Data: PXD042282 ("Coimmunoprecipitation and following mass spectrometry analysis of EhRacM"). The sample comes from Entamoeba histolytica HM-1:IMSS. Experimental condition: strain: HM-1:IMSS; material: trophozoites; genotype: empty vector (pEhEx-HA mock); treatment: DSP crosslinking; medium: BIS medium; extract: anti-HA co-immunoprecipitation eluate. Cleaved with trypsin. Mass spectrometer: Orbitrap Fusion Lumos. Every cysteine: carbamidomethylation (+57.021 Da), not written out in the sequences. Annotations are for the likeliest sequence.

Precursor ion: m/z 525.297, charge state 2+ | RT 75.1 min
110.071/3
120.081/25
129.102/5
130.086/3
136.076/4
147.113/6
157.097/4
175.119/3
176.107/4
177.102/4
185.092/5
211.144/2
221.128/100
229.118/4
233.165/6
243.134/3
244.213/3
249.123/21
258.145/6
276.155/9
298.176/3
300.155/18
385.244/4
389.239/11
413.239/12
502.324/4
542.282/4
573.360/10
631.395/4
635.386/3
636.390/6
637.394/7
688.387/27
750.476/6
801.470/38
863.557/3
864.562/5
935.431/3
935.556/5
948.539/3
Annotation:
mz,ion
147.113,y1
276.155,y2
389.239,y3
502.324,y4
573.360,y5
688.387,y6
801.470,y7
948.539,y8
249.123,b2
129.102,y1-H2O
130.086,y1-NH3
258.145,y2-H2O
221.128,a2
229.118,internal-ID
243.134,internal-LE
300.155,internal-IDA
413.239,internal-IDAL
120.081,Imm-F
Match: TFIDALLEK
Posterior probability: 0.99
Other candidates: -
Modified residues: none
Monoisotopic mass: 1048.5805 Da
Explained intensity: 77%
Protein's organism: Entamoeba histolytica
Precursor neutral mass: 1048.579 Da
Residues the ladder does not order: none